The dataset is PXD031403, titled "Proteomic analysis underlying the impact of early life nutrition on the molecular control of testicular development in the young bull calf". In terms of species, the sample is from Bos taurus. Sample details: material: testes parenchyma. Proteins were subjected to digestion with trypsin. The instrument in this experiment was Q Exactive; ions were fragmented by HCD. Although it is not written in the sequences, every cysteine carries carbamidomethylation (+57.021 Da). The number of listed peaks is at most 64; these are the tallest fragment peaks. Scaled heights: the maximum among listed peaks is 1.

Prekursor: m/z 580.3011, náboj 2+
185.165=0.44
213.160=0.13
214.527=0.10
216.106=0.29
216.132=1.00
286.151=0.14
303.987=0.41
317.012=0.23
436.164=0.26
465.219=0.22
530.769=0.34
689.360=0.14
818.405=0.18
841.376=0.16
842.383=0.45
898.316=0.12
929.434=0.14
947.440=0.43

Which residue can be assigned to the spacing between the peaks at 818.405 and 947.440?
The spacing comes out at 129.035. That corresponds to glutamate (E), residue mass 129.043.

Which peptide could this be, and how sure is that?
VLEEEEQRK, probability 0.99

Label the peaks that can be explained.
y5 689.36
y6 818.41
y7 947.44
y8^2+ 530.77
b2 213.16
y7-H2O 929.43
y7-H2O^2+ 465.22
a2 185.17

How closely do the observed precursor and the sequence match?
Calculation gives m/z 580.3013, hence an error of -0.4 ppm.

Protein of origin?
L-caldesmon (Q8HYY3), residues 321 to 329; it is shared, with other genes numbering 2.

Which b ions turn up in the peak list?
b2.